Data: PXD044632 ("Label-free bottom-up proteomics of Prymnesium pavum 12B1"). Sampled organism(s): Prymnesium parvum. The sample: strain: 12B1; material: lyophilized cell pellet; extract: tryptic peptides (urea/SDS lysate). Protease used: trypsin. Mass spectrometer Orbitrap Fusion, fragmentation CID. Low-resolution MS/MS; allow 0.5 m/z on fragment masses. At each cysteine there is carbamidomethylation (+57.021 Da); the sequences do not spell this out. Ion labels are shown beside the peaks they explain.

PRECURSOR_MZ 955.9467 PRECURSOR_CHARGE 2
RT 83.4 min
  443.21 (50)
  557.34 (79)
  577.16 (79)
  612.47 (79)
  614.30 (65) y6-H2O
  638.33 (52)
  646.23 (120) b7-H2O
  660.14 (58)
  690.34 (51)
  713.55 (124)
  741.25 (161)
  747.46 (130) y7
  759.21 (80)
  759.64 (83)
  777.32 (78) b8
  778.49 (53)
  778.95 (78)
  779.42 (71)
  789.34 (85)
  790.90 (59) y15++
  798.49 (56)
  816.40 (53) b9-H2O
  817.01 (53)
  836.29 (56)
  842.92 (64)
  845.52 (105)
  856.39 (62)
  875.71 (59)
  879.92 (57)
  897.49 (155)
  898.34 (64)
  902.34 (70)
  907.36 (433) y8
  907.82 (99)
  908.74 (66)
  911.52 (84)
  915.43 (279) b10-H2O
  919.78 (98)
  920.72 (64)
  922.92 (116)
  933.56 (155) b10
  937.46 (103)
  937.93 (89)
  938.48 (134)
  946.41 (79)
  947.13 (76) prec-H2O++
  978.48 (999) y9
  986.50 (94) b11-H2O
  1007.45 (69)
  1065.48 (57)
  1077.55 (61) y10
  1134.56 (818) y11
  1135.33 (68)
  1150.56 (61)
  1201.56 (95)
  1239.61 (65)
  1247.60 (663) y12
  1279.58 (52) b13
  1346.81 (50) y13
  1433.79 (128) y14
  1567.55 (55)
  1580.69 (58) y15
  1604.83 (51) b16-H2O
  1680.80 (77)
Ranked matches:
  TTGAM(+15.99)SVLGVACDETLGGR [0.99]
Modified residues: oxidation on M5; Mass error: -4.5 ppm; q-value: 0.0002; Protein's organism: Prymnesium parvum; Residues whose order the peaks leave open: T1-A4, E14-R19